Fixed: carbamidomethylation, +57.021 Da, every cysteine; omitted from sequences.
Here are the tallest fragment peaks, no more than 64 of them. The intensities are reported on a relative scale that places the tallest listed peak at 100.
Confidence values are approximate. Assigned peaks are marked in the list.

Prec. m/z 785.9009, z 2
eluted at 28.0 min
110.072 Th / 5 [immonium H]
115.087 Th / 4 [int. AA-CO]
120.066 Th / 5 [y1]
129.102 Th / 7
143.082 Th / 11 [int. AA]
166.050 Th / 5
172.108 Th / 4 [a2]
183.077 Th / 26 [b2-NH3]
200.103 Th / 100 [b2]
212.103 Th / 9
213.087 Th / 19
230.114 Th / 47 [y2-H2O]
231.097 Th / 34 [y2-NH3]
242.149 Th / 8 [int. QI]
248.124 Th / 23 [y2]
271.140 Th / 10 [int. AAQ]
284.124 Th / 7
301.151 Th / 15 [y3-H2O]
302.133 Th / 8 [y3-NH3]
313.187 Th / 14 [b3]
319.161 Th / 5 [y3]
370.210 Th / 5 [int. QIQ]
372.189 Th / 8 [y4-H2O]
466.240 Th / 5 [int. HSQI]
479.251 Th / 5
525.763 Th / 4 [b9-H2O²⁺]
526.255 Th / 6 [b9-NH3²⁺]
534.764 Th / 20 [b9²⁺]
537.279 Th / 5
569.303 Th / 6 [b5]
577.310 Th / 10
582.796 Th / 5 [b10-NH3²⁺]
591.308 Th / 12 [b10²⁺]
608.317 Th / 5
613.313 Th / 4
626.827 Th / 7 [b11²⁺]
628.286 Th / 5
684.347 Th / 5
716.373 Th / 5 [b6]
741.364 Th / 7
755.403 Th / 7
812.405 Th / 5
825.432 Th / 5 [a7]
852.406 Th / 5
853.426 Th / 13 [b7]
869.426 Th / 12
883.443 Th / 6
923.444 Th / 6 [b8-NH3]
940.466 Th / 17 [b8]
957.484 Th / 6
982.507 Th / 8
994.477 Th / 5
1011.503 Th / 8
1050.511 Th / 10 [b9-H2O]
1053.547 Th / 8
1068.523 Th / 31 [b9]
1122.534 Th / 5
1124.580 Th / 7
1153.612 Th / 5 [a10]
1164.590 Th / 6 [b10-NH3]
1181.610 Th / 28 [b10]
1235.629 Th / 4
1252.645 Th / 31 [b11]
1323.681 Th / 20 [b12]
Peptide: AQIQQFHSQIAAQT
ID confidence: 99%
Other contenders: nothing close
Calculated mass: 1569.7900 Da; Explained intensity: 76%; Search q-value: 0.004; Protein match: Kinectin (Ktn1, Q61595); Specificity: one end was not made by the enzyme

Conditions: The biological material was derived from Mus musculus. The sample: strain: B16F10; material: cells; genotype: stable expression of TurboID-MFN2; extract: streptavidin pull-down of biotinylated proteins. Protein digestion was performed with trypsin. Spectra were acquired by HCD fragmentation; the instrument was Q Exactive.